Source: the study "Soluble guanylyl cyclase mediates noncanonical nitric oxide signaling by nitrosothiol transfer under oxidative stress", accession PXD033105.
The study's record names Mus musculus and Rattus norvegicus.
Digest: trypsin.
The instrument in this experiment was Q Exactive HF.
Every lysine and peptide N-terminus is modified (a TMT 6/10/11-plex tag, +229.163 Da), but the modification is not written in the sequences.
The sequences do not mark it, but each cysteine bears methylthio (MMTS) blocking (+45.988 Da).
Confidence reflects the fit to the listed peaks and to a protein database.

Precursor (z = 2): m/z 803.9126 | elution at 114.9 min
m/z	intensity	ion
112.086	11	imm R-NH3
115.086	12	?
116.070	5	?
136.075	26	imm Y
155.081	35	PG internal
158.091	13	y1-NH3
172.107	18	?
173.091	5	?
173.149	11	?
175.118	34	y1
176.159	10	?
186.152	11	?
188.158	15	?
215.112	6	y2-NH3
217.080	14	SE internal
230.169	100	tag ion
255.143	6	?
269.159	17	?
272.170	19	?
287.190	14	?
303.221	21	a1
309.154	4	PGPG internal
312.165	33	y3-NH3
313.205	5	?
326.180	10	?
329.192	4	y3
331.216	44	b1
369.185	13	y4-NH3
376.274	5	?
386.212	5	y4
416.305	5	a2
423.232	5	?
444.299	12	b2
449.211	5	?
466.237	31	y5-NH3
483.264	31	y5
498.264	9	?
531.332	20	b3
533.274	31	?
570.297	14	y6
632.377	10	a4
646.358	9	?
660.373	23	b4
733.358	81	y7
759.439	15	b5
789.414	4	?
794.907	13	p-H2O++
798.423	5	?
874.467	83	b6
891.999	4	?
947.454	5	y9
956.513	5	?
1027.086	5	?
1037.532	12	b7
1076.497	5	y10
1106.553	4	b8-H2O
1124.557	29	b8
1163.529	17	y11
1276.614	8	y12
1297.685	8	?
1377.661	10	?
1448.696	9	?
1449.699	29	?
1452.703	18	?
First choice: TLSEVDYSPGPGR
Confidence in the match: 99%
Runners-up: none
Mods: only the fixed ones
Formula: C67[13C]4H112N17[15N]O24
Mass error: -5.9 ppm
Bonds covered: 11 of 12
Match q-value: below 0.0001
Neutral mass: 1605.811 Da